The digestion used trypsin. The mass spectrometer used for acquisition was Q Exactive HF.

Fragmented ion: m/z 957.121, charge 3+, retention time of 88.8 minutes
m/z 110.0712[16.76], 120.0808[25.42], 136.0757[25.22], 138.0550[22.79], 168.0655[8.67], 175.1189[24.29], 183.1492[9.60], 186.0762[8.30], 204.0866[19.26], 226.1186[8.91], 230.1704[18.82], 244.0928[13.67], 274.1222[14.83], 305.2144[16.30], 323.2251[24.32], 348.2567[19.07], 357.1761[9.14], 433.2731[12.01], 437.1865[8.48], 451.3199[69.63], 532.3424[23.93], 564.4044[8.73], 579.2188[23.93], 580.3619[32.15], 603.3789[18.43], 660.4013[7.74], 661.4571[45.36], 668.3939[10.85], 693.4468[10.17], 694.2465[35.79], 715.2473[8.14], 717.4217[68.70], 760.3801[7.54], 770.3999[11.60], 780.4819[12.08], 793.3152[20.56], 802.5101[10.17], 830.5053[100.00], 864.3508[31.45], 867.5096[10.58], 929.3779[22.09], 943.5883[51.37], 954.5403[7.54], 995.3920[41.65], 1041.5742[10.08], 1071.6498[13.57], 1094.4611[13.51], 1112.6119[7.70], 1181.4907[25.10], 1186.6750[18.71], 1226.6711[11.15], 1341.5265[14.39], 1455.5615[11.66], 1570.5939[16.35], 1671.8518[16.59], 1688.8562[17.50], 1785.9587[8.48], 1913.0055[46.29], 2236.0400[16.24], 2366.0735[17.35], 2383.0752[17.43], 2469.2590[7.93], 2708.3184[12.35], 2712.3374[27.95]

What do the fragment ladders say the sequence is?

The neutral mass is 2868.341 Da for the 3+ precursor at m/z 957.121.

Take water plus a proton (19.018) as the start and read the y series from the C-terminus:
y1 175.1189: +156.1011 = R
y? 579.2188: +404.0999 = residues left unassigned
y? 694.2465: +115.0277 = D
y? 793.3152: +99.0687 = V
y? 864.3508: +71.0356 = A
y? 995.3920: +131.0412 = M
y? 1094.4611: +99.0691 = V
y? 1181.4907: +87.0296 = S
y? 1341.5265: +160.0358 = C(+57.02)
y? 1455.5615: +114.0350 = N
y? 1570.5939: +115.0324 = D
Between the last y ion and the whole peptide (MH+): 1298.75 = residues left unassigned

b ladder as read from the N-terminus, with a proton (1.007) as the base:
b? 433.2731: +432.2658 = a mass that would fit Q, or A + G, after taking off the terminal +304.21
b? 532.3424: +99.0693 = V
b? 603.3789: +71.0365 = A
b? 660.4013: +57.0224 = G
b? 717.4217: +57.0204 = G
b? 830.5053: +113.0836 = L/I
b? 943.5883: +113.0830 = L/I
b? 1071.6498: +128.0615 = Q
b? 1186.6750: +115.0252 = D
b? 1688.8562: +502.1812 = residues left unassigned

Between the cleavages of b 1186.6750 and y 1570.5939, by the precursor mass: 113.09 = L/I

These steps get as far as (432.2658 Da)VAGGLLQDLDNC[+57.0215]SVMAVD(404.0999 Da)R, leaving the gaps open. I and L are not distinguished.

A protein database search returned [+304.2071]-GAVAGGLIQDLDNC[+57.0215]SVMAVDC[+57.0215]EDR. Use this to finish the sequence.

- [+304.2071]-GA: calculated 432.266, observed 432.2658
- C[+57.0215]ED: calculated 404.100, observed 404.0999
Its calculated mass is 2868.338 Da, and the precursor gives 2868.341.

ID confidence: 0.99
Peak identities: y1 175.1189; internal QD 244.0928; whole tag 305.2144; internal IQD 357.1761; b2 433.2731; b3 532.3424; y4 579.2188; b4 603.3789; b5 660.4013; y5 694.2465; b6 717.4217; y6 793.3152; a7 802.5101; b7 830.5053; y7 864.3508; b8 943.5883; y8 995.3920; b9 1071.6498; y9 1094.4611; y10 1181.4907; b10 1186.6750; y11 1341.5265; y12 1455.5615; y13 1570.5939; b14 1688.8562